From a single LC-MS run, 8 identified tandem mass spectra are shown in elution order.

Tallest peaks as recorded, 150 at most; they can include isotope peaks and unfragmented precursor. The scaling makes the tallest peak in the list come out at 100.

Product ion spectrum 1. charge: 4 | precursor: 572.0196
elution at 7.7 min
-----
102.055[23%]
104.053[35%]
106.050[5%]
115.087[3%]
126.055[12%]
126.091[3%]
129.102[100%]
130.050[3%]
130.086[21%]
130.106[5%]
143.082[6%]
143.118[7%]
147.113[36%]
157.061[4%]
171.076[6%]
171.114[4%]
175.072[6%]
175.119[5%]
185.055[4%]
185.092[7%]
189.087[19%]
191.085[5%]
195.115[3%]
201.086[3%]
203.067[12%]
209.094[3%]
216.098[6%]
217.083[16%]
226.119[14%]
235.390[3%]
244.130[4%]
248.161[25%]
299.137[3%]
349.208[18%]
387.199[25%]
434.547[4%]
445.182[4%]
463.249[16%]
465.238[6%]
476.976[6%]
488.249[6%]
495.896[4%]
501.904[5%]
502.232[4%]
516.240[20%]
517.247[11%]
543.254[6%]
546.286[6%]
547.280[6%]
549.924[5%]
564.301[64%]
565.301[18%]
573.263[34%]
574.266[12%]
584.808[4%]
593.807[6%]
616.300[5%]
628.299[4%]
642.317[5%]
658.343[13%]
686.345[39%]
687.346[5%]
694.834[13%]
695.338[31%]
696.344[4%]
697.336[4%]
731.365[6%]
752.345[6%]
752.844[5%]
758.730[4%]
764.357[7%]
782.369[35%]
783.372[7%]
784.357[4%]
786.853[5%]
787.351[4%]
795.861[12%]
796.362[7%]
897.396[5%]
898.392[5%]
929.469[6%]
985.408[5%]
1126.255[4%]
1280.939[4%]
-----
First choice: RTEEGLKDKEDSDSMTNTTK
P(correct): 99%
Competing matches: n/a
Fragment annotation:
mz,ion
129.102,y1-H2O
564.301,y5
686.345,b6
147.113,y1
104.053,imm(M)
782.369,y7
695.338,y6
387.199,b3
248.161,y2
102.055,imm(E)
130.086,y1-NH3
516.240,b4
349.208,y3
565.301,y5 isotope
463.249,y4
694.834,b12++
203.067,internal-DS
795.861,b14++
517.247,b4 isotope
143.118,internal-GL-CO
764.357,y7-H2O
783.372,y7 isotope
796.362,b14++ isotope
752.345,b13++
175.072,internal-DS-CO
216.098,internal-TN
465.238,b8++
546.286,y5-H2O
929.469,b8
593.807,b10++
488.249,a4
687.346,b6 isotope
752.844,b13++ isotope
898.392,y8 isotope
501.904,b13+++
786.853,b14-H2O++
642.317,b11-H2O++
897.396,y8
130.106,y1-H2O isotope
696.344,y6 isotope
434.547,b11+++
787.351,b14-H2O++ isotope
185.055,internal-DS-H2O
584.808,b10-H2O++
244.130,internal-KD
171.114,internal-GL

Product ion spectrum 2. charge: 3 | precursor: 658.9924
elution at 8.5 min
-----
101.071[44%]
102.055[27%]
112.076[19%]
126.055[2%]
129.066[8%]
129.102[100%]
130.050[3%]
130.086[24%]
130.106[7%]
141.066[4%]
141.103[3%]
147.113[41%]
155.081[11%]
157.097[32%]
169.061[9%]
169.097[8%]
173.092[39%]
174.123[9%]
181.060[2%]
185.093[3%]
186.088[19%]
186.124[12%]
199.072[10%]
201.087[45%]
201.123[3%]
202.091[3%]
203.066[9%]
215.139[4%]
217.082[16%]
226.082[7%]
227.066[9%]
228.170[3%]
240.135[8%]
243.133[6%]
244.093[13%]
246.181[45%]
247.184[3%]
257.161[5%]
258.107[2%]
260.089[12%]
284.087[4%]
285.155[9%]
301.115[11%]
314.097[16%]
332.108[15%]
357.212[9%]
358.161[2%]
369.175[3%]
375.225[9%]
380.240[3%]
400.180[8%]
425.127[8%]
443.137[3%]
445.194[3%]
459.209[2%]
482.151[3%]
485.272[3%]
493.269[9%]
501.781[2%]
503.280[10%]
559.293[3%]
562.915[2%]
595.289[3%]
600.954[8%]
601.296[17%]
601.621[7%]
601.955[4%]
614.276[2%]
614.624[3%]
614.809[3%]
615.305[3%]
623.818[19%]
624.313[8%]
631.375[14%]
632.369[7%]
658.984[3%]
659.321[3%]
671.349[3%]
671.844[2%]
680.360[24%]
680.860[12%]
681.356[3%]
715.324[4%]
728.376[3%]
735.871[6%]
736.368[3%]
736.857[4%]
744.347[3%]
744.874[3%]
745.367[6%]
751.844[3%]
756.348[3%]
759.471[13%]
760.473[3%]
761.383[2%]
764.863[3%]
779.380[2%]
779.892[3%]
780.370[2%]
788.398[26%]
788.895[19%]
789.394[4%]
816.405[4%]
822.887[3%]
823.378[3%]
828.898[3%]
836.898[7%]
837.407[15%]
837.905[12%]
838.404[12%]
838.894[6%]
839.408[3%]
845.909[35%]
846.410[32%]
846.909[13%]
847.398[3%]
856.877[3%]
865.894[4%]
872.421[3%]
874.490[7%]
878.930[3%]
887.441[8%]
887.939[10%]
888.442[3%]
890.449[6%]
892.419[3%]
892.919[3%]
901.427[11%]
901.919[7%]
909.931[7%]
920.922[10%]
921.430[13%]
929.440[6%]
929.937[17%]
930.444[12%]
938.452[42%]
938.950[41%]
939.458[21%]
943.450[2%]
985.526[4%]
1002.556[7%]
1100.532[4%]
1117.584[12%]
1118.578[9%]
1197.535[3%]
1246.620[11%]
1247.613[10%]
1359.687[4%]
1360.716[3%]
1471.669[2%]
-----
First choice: VGQDSELEN(deam)QDKKQEVK
P(correct): 98%
Competing matches: n/a
Fragment annotation:
mz,ion
129.102,a2
246.181,y2
101.071,imm(Q)
938.452,y16++
147.113,y1
938.950,y16++ isotope
845.909,y14++
846.410,y14++ isotope
157.097,b2
102.055,imm(E)
788.398,y13++
680.360,y11++
130.086,y1-NH3
939.458,y16++ 2nd isotope
186.088,internal-GQ
788.895,y13++ isotope
623.818,y10++
929.937,y16-NH3++
314.097,internal-DSE-H2O
217.082,internal-SE
837.407,y14-NH3++
332.108,internal-DSE
631.375,y5
846.909,y14++ 2nd isotope
759.471,y6
244.093,internal-QD
837.905,y14-NH3++ isotope
680.860,y11++ isotope
838.404,y14-NH3++ 2nd isotope
930.444,y16-NH3++ isotope
1117.584,y9
1246.620,y10
901.427,y15-NH3++
301.115,internal-GQD
1247.613,y10 isotope
199.072,internal-SE-H2O
503.280,y4
493.269,y8-NH3++
285.155,b3
203.066,internal-DS
1118.578,y9 isotope
357.212,y3-H2O
375.225,y3
400.180,b4
909.931,y15++
874.490,y7
130.106,a2 isotope
836.898,y14-H2O++
1002.556,y8
243.133,internal-EL
929.440,y16-H2O++
735.871,y12-H2O++
257.161,a3
215.139,internal-EL-CO
985.526,y8-NH3
736.857,b13++
789.394,y13++ 2nd isotope
1359.687,y11
615.305,y10-NH3++
744.874,y12++
760.473,y6 isotope
485.272,y4-H2O
559.293,y9++
779.892,y13-NH3++
681.356,y11++ 2nd isotope
856.877,b15-NH3++
228.170,y2-H2O
445.194,internal-DSEL
736.368,y12-H2O++ isotope
614.809,y10-H2O++
247.184,y2 isotope
380.240,y6++
671.349,y11-H2O++
258.107,internal-QE
358.161,internal-LEN(deam)
779.380,y13-H2O++
501.781,y8++
459.209,internal-SELE
671.844,y11-H2O++ isotope

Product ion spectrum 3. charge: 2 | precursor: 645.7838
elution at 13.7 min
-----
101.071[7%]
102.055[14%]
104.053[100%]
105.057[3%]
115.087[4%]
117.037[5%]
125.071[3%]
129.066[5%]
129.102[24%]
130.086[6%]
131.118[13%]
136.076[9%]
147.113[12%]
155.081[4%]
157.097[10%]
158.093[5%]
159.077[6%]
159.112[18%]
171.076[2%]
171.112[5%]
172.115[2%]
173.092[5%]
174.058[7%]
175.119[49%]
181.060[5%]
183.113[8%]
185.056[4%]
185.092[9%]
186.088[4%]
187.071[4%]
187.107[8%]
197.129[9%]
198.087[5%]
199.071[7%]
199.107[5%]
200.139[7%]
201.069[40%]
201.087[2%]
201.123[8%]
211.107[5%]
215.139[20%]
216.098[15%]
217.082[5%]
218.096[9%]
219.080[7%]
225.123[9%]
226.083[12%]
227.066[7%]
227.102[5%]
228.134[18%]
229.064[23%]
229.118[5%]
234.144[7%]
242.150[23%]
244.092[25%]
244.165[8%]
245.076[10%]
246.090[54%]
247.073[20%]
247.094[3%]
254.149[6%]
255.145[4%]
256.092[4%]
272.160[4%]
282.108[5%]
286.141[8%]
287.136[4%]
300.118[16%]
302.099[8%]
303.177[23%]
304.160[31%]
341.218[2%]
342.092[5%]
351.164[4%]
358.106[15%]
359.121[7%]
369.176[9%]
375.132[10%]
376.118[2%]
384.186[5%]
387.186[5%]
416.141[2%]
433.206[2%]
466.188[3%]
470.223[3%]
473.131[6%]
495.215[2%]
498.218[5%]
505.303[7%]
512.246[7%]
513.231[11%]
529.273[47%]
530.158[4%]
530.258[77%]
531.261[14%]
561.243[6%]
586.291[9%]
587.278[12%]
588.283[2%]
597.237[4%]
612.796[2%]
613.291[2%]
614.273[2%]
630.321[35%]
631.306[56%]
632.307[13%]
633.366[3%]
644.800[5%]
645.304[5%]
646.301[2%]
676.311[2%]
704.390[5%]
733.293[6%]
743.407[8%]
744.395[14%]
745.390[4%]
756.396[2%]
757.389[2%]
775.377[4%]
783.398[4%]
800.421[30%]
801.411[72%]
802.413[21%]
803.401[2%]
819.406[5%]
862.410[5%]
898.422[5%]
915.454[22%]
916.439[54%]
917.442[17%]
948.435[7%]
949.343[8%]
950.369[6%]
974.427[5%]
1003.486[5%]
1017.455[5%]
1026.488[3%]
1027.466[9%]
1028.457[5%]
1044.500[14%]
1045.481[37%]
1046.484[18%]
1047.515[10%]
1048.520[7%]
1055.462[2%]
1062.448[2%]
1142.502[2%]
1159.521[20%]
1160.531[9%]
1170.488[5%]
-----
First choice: MNEDGLTPEQ(deam)R
P(correct): 99%
Competing matches: n/a
Fragment annotation:
mz,ion
104.053,imm(M)
530.258,y4
801.411,y7
631.306,y5
246.090,b2
916.439,y8
175.119,y1
1045.481,y9
304.160,y2
244.092,internal-NE
229.064,b2-NH3
802.413,y7 isotope
215.139,internal-LT
1159.521,y10
1046.484,y9 isotope
917.442,y8 isotope
216.098,internal-NE-CO
358.106,b3-NH3
744.395,y6
531.261,y4 isotope
102.055,imm(E)
632.307,y5 isotope
226.083,internal-NE-H2O
513.231,y4-NH3
245.076,internal-ED
375.132,b3
1027.466,y9-H2O
218.096,a2
1160.531,y10 isotope
197.129,internal-LT-H2O
286.141,internal-DGL
302.099,internal-EDG
359.121,internal-NED
227.066,internal-ED-H2O
512.246,y4-H2O
473.131,b4-NH3
254.149,internal-GLT-H2O
227.102,internal-PE
387.186,internal-DGLT
898.422,y8-H2O
217.082,internal-ED-CO
171.112,internal-GL
199.107,internal-TP
158.093,y1-NH3
287.136,y2-NH3
783.398,y7-H2O
272.160,internal-GLT
530.158,b5-NH3
247.094,b2 isotope
105.057,imm(M) isotope
416.141,internal-NEDG
1142.502,y10-NH3
433.206,y3
613.291,y5-H2O
614.273,y5-NH3

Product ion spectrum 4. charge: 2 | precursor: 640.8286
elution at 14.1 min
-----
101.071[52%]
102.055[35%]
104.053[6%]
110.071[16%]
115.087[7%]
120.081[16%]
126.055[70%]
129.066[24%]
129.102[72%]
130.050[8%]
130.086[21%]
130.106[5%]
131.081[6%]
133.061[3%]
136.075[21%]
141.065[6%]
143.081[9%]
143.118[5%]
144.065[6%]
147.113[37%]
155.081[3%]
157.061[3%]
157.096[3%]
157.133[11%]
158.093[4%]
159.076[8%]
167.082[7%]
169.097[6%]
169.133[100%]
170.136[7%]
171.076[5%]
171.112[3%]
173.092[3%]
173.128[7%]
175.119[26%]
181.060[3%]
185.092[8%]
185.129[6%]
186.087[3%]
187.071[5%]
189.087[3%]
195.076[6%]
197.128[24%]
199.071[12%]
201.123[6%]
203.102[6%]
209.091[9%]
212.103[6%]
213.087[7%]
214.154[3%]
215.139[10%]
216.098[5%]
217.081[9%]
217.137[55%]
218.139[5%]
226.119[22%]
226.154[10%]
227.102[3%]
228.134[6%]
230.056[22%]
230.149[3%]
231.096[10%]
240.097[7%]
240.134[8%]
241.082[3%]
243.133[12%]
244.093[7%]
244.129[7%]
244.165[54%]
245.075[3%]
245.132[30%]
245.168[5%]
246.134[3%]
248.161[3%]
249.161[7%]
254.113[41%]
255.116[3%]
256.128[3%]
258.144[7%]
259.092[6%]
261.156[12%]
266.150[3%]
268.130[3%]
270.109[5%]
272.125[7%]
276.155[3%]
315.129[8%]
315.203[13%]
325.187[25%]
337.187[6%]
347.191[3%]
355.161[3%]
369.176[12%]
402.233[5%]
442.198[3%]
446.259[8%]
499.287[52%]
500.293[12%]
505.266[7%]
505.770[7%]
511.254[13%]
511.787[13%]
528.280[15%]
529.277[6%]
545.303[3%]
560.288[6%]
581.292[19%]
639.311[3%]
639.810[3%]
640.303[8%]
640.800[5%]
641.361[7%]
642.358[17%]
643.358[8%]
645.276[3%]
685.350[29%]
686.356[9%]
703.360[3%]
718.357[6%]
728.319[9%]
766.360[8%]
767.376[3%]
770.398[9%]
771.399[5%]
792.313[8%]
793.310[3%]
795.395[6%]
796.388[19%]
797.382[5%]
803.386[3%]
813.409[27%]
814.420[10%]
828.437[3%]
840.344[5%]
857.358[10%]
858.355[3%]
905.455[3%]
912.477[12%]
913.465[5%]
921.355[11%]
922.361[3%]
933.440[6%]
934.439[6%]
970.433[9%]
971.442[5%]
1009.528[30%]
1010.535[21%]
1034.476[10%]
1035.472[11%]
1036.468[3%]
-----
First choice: (ac)-TQPVQGEPSAPK
P(correct): 99%
Competing matches: n/a
Fragment annotation:
mz,ion
129.102,y1-H2O
244.165,y2
101.071,imm(Q)
499.287,y5
254.113,b2-H2O
147.113,y1
102.055,imm(E)
1009.528,y10
685.350,y7
813.409,y8
325.187,internal-QPV
130.086,y1-NH3
1010.535,y10 isotope
796.388,y8-NH3
511.254,internal-PVQGE
315.203,y3
912.477,y9
369.176,b3
500.293,y5 isotope
226.154,y2-H2O
814.420,y8 isotope
686.356,y7 isotope
315.129,internal-QGE
505.266,y10++
272.125,b2
505.770,y10++ isotope
244.129,a2
560.288,y11-H2O++
795.395,y8-H2O
144.065,b1
402.233,y4
130.106,y1-H2O isotope
245.168,y2 isotope
255.116,b2-H2O isotope
256.128,internal-PSA

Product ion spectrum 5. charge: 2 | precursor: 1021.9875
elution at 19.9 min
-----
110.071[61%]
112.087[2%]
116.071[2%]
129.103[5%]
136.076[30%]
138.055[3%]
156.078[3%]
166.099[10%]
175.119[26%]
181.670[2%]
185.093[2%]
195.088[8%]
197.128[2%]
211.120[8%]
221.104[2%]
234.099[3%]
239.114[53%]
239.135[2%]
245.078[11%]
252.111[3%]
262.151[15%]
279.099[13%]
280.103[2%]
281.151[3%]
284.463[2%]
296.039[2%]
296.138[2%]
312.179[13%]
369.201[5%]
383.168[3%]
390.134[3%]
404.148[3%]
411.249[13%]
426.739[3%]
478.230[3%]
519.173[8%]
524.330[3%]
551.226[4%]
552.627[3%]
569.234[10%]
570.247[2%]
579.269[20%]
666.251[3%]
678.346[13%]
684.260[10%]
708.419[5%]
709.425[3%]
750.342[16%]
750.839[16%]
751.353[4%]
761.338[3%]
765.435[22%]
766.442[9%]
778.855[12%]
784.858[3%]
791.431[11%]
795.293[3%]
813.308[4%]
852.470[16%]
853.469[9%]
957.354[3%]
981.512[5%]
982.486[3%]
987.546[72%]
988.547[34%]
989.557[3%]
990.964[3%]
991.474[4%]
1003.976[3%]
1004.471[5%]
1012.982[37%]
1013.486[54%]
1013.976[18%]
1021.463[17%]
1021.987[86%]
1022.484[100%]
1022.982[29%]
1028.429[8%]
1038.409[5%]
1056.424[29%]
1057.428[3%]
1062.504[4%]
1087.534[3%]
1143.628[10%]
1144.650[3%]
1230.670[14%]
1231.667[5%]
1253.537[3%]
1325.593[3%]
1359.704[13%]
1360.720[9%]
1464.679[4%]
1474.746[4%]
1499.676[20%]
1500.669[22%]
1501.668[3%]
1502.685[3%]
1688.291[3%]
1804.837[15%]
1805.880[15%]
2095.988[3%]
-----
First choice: HTGSGEDESGVPVLVTSESR
P(correct): 99%
Competing matches: n/a
Fragment annotation:
mz,ion
1022.484,prec++ isotope
1021.987,prec++
987.546,y9
110.071,imm(H)
1013.486,prec-NH3++
239.114,b2
1012.982,prec-H2O++
988.547,y9 isotope
1022.982,prec++ 2nd isotope
1056.424,b11
175.119,y1
579.269,y5
1804.837,y18
262.151,y2
1230.670,y12
678.346,y6
1359.704,y13
245.078,internal-ED
791.431,y7
684.260,b7
1143.628,y11
569.234,b6
211.120,a2
1028.429,a11
1231.667,y12 isotope
1038.409,b11-H2O
813.308,b8
1474.746,y14
551.226,b6-H2O
1464.679,b15
383.168,b4
666.251,b7-H2O
957.354,b10
478.230,y4
1057.428,b11 isotope
989.557,y9 2nd isotope
795.293,b8-H2O
296.138,b3
197.128,internal-VP
221.104,b2-H2O
112.087,imm(R-NH3)

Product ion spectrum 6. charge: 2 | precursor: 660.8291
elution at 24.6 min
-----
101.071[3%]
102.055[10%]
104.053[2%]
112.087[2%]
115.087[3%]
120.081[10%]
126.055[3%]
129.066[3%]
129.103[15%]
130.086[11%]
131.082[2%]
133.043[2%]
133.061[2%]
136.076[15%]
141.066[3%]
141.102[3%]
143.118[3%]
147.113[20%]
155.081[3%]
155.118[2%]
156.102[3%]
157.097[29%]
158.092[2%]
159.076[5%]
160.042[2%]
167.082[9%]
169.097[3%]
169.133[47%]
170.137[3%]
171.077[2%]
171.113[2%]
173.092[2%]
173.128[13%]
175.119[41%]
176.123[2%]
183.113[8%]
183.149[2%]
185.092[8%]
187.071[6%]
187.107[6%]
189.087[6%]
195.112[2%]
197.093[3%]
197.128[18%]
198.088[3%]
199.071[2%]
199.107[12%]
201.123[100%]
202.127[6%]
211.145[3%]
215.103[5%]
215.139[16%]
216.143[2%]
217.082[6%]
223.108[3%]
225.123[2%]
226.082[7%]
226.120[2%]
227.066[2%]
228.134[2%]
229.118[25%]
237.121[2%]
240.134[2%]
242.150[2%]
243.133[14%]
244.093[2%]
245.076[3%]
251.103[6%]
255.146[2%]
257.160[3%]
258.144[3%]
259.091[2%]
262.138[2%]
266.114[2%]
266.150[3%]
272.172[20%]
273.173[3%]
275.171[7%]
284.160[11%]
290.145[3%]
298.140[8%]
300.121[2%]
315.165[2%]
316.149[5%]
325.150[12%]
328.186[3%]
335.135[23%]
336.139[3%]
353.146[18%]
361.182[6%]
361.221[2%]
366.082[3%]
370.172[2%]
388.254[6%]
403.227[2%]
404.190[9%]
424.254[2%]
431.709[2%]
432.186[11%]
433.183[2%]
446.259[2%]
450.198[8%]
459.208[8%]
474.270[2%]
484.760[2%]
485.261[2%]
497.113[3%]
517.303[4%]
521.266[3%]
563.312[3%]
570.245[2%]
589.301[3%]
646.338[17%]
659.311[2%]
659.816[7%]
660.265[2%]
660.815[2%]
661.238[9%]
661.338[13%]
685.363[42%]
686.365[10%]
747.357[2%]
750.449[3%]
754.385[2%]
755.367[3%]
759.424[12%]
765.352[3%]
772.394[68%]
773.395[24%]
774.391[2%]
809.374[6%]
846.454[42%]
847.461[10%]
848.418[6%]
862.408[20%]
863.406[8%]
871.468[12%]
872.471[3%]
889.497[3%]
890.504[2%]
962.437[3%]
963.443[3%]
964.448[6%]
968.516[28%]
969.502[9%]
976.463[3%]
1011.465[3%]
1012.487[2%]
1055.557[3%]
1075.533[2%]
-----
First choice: (pyro)-QGPSPVSPNALDR
P(correct): 98%
Competing matches: n/a
Fragment annotation:
mz,ion
772.394,y7
685.363,y6
175.119,y1
968.516,y9
773.395,y7 isotope
335.135,b4-H2O
353.146,b4
325.150,a4
871.468,y8
432.186,b5-H2O
284.160,internal-SPV
686.365,y6 isotope
450.198,b5
101.071,imm(Q)
755.367,y7-NH3
290.145,y2
336.139,b4-H2O isotope
266.150,internal-SPV-H2O
141.066,a2
872.471,y8 isotope
1055.557,y10
158.092,y1-NH3
266.114,b3
112.087,imm(R-NH3)
754.385,y7-H2O
485.261,y9++ isotope
403.227,y3
474.270,y4
176.123,y1 isotope
484.760,y9++
370.172,internal-SPNA

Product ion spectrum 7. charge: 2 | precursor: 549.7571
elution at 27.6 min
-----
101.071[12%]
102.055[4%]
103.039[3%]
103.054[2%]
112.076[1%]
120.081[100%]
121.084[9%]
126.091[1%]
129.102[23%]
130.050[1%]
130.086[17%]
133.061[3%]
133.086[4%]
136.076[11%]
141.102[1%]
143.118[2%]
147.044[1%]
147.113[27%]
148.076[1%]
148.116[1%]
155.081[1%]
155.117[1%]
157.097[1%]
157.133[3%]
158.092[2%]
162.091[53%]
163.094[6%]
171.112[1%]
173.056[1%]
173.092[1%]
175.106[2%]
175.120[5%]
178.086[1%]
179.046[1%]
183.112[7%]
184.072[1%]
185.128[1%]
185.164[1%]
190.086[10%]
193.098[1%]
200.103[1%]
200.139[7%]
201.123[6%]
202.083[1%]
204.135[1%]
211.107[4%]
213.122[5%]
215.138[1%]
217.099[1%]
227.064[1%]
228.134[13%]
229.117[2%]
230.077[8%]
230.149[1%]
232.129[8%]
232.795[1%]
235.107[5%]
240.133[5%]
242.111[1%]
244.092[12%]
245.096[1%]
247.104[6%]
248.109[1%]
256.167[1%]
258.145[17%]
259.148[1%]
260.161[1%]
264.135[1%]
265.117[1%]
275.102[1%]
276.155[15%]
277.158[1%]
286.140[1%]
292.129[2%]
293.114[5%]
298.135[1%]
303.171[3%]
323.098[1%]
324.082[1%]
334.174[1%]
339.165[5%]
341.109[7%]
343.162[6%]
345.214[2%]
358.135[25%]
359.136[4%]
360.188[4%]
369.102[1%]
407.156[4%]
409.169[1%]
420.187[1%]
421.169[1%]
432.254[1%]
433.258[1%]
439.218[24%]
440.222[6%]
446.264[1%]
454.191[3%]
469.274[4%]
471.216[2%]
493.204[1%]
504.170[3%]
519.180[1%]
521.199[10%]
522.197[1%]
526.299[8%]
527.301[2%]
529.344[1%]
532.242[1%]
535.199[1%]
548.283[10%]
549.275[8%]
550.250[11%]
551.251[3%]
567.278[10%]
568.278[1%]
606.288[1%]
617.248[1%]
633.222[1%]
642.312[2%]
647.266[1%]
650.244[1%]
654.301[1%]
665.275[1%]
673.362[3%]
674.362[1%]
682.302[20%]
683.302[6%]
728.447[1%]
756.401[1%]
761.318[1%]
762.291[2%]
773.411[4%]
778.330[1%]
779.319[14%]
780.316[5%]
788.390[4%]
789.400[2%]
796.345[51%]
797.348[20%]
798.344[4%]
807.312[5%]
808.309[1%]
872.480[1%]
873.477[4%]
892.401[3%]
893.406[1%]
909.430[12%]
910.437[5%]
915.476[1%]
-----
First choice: (ac)-FINDQYEK
P(correct): 99%
Competing matches: n/a
Fragment annotation:
mz,ion
120.081,imm(F)
162.091,a1
796.345,y6
147.113,y1
358.135,internal-NDQ
439.218,y3
129.102,y1-H2O
682.302,y5
797.348,y6 isotope
258.145,y2-H2O
130.086,y1-NH3
276.155,y2
779.319,y6-NH3
228.134,internal-IN
244.092,internal-DQ
101.071,imm(Q)
909.430,y7
136.076,imm(Y)
190.086,b1
567.278,y4
521.199,internal-NDQY
121.084,imm(F) isotope
230.077,internal-ND
200.139,internal-IN-CO
343.162,internal-IND
683.302,y5 isotope
440.222,y3 isotope
163.094,a1 isotope
910.437,y7 isotope
780.316,y6-NH3 isotope
293.114,internal-YE
798.344,y6 2nd isotope
407.156,internal-DQY
102.055,imm(E)
359.136,internal-NDQ isotope
303.171,b2
892.401,y7-NH3
292.129,internal-QY
471.216,internal-INDQ
265.117,internal-YE-CO
277.158,y2 isotope
264.135,internal-QY-CO
568.278,y4 isotope
421.169,internal-QYE
275.102,internal-YE-H2O
778.330,y6-H2O
665.275,y5-NH3
148.116,y1 isotope
245.096,internal-DQ isotope
202.083,internal-ND-CO
893.406,y7-NH3 isotope
532.242,b4
259.148,y2-H2O isotope

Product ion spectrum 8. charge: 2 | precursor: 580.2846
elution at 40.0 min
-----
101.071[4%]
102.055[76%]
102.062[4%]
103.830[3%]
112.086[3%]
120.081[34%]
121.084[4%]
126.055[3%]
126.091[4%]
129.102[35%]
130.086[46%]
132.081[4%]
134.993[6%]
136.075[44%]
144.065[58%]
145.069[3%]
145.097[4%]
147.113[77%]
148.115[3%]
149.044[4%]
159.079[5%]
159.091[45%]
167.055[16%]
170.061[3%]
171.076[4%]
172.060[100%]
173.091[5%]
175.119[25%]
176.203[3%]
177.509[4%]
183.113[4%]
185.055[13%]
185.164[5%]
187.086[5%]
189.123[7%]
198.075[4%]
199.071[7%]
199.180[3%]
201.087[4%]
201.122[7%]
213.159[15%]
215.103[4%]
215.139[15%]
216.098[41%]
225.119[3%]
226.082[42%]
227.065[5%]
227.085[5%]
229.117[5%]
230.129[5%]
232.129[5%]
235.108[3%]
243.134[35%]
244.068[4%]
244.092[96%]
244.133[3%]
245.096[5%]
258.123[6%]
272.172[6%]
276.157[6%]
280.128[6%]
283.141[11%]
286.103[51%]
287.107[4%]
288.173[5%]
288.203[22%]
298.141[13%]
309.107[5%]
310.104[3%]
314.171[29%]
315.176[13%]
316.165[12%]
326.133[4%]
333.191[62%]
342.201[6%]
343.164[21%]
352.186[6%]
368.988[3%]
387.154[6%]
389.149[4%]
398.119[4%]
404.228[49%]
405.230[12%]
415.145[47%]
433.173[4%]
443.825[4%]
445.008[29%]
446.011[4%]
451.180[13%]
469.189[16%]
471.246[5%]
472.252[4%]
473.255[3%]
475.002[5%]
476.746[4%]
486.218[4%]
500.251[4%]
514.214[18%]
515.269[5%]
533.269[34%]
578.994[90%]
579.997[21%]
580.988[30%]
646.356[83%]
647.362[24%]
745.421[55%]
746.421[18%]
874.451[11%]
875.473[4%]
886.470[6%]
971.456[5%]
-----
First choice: (ac)-ENEVLEAWK
P(correct): 99%
Competing matches: n/a
Fragment annotation:
mz,ion
172.060,b1
244.092,internal-NE
646.356,y5
147.113,y1
102.055,imm(E)
333.191,y2
144.065,a1
745.421,y6
286.103,b2
404.228,y3
415.145,b3
130.086,y1-NH3
159.091,imm(W)
226.082,internal-NE-H2O
216.098,internal-NE-CO
243.134,internal-LE
129.102,y1-H2O
533.269,y4
314.171,internal-LEA
647.362,y5 isotope
343.164,internal-NEV
514.214,b4
746.421,y6 isotope
215.139,internal-LE-CO
213.159,internal-VL
315.176,internal-LEA isotope
316.165,y2-NH3
405.230,y3 isotope
201.122,internal-EV-CO
258.123,internal-AW
342.201,internal-EVL
387.154,a3
230.129,internal-AW-CO
185.164,internal-VL-CO
227.085,internal-NE-H2O isotope
173.091,internal-EA-CO
245.096,internal-NE isotope
229.117,internal-EV
471.246,internal-EVLE
500.251,internal-LEAW
486.218,a4
201.087,internal-EA
398.119,b3-NH3
287.107,b2 isotope
148.115,y1 isotope
145.069,a1 isotope

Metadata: Material from Homo sapiens was analysed. Sample conditions: run type: fraction series; material: post-mortem brain tissue; clinical group: dementia; fraction: ERLIC fraction 11. The enzyme used for digestion was trypsin. How were the ions fragmented? By HCD.